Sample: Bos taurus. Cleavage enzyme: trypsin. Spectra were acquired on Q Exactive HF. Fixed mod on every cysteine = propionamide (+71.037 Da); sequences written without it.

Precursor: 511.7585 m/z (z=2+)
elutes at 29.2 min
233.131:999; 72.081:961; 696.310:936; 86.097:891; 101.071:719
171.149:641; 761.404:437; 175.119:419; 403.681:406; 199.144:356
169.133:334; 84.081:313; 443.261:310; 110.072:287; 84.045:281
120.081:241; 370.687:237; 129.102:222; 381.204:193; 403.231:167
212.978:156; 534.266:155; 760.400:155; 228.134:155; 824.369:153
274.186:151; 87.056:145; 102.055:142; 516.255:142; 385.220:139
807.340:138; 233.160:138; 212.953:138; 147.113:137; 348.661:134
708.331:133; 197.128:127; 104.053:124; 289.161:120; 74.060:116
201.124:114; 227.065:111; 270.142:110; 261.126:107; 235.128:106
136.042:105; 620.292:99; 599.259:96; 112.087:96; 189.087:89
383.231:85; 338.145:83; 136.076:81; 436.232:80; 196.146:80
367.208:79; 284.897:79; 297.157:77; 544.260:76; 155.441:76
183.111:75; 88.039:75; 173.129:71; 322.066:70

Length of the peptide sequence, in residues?
8 amino acid residues.

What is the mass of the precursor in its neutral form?
Evaluating 2 × (m/z − 1.00728) gives 1021.502 Da.

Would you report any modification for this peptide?
Yes: dioxidation on M5.

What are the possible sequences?
#1 VVQPM[Dioxidation]FNR (confidence 90%)

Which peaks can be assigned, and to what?
175.119 -> y(1), 289.161 -> y(2), 436.232 -> y(3), 599.259 -> y(4), 696.310 -> y(5), 348.661 -> y(5)^2, 824.369 -> y(6), 199.144 -> b(2), 807.340 -> y(6)-NH3, 171.149 -> a(2), 72.081 -> imm V, 84.045 -> imm Q-NH3, 87.056 -> imm N, 101.071 -> imm Q, 104.053 -> imm M, 112.087 -> imm R-NH3, 120.081 -> imm F